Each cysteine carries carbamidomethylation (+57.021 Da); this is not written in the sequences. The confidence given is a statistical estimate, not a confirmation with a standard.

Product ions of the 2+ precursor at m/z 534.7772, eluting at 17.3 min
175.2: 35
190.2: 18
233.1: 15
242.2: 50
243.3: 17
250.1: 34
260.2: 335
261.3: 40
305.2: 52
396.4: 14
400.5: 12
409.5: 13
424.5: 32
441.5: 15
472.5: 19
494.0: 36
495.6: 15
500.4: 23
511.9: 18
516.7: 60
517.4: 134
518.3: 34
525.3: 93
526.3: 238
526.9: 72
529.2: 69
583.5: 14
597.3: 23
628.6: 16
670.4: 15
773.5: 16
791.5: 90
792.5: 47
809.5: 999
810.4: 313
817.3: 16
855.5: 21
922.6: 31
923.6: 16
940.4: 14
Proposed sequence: NYYRPDLK - 0.99
Mods: none; Theoretical neutral mass: 1067.5400 Da; Explained intensity: 61%; Bonds covered: 4 of 7; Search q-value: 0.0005; Observed mass: 1067.540 Da
Labelled peaks:
y6: 791.5
b4: 597.3
b6: 809.5
b7: 922.6
y2-H2O: 242.2
a2: 250.1
y2 or b2-H2O: 260.2
b6 isotope: 810.4
b7 isotope: 923.6

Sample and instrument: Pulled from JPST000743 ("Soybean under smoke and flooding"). For digestion, trypsin was used. Data were collected on LTQ Orbitrap. Expect fragment mass errors of up to 0.5 m/z.